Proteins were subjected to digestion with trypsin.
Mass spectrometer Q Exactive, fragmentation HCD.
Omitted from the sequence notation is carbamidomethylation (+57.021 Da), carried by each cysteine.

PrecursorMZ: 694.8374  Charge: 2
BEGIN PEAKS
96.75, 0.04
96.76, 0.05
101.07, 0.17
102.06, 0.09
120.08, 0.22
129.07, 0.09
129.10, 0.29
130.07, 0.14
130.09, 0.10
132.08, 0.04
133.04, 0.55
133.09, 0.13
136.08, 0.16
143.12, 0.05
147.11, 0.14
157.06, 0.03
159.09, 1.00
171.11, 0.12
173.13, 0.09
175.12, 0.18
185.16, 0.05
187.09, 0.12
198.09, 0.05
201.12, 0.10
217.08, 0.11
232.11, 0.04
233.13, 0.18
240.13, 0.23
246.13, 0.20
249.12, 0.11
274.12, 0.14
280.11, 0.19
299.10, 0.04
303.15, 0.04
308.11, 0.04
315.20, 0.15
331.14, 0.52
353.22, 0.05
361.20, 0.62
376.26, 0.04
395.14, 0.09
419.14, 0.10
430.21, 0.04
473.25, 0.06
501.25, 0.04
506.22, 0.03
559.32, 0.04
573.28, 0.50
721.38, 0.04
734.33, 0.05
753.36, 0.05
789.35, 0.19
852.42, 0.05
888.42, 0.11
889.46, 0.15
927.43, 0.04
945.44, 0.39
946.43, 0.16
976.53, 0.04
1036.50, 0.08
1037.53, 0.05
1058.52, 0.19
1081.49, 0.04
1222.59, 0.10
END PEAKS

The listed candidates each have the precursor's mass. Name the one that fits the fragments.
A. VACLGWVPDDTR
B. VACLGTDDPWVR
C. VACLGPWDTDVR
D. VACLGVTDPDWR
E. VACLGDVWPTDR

The answer is VACLGVTDPDWR, option D.

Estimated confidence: firm, 99%
Fragment ions: imm. W at 159.09, y(2) at 361.20, imm. C(cam) at 133.04, b(3) at 331.14, y(4) at 573.28, y(8) at 945.44, int CL-CO at 246.13, y(6) at 789.35, y(9) at 1058.52, y(1) at 175.12, int CL at 274.12, b(2) at 171.11, int TD at 217.08, y(7) at 888.42, int VT at 201.12, int VT-CO at 173.13, a(5) at 473.25, a(2) at 143.12, a(3) at 303.15, b(5) at 501.25, y(8)-H2O at 927.43, int CLGV at 430.21